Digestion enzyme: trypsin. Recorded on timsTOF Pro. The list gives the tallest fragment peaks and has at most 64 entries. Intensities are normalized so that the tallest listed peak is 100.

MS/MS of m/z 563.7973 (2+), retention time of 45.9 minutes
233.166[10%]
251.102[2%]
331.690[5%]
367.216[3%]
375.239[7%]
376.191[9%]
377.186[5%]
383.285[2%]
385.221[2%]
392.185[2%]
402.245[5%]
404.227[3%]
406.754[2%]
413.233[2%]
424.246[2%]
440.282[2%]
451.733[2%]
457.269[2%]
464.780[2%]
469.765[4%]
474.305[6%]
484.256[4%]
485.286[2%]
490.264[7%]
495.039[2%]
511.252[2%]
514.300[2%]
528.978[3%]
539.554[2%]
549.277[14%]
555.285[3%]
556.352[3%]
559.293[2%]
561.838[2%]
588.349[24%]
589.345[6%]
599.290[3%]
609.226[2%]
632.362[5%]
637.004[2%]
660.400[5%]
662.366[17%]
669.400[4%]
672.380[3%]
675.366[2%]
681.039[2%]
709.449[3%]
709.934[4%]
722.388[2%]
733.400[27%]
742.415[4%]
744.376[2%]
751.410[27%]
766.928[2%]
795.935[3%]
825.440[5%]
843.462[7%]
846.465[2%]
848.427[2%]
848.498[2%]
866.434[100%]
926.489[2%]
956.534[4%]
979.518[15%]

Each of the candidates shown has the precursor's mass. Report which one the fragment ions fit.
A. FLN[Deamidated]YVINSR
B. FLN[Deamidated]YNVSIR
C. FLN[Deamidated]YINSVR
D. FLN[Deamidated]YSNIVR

Chosen: B (FLN[Deamidated]YNVSIR). Ion matches (b and y): 6 for A, 8 for B, 6 for C and 6 for D.

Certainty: very strong
Fragment annotation: a2 (233.17), y3 (375.24), b3 (376.19), internal-LN[Deamidated]Y (392.19), y4-NH3 (457.27), y4 (474.31), y8++ (490.26), precursor-NH3++ (555.29), y5 (588.35), y6-H2O (733.40), y6 (751.41), y7-H2O (848.43), y7 (866.43), y8 (979.52)